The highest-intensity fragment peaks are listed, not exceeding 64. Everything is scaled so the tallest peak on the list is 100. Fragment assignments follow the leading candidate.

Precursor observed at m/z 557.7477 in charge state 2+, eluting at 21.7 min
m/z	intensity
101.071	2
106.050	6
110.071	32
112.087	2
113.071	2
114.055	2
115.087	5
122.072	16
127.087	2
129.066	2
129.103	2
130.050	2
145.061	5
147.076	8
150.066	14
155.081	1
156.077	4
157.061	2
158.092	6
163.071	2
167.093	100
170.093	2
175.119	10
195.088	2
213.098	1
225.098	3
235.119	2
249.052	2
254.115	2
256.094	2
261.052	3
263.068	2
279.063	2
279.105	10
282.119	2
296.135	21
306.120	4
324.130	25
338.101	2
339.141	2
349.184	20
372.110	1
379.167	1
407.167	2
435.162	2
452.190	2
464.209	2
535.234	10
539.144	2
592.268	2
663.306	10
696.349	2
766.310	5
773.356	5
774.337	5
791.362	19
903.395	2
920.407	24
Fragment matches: y1 +R (175.119) | y3 +SS (349.184) | y4 +D (464.209) | y5 +Q (592.268) | y6 +A (663.306) | y7 +Q (791.362) | y8 +E (920.407) | b2 +H(cam)E (324.130) | b3 +Q (452.190) | b6 +AQD (766.310) | y1-NH3 (158.092) | y7-H2O (773.356) | y7-NH3 (774.337) | b2-H2O (306.120) | b3-NH3 (435.162) | a1 (167.093) | a2 (296.135) | imm. Q (101.071) | imm. H (110.071) | imm. R-NH3 (112.087)
Proposed peptides:
* H(cam)EQAQDSSR | 0.45
* (cam)-HEQAQDSSR | 0.45
Localization is not certain.
Protein's organism: Homo sapiens; Precursor neutral mass: 1113.481 Da

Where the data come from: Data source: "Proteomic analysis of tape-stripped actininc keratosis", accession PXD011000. The sample was prepared from Homo sapiens. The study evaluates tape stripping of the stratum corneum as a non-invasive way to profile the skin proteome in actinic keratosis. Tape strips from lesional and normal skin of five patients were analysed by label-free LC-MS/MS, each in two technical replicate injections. The sample: material: skin stratum corneum (tape strip); clinical group: normal skin. Peptides were generated by digestion with trypsin. MS2 spectra: HCD, acquired on Q Exactive.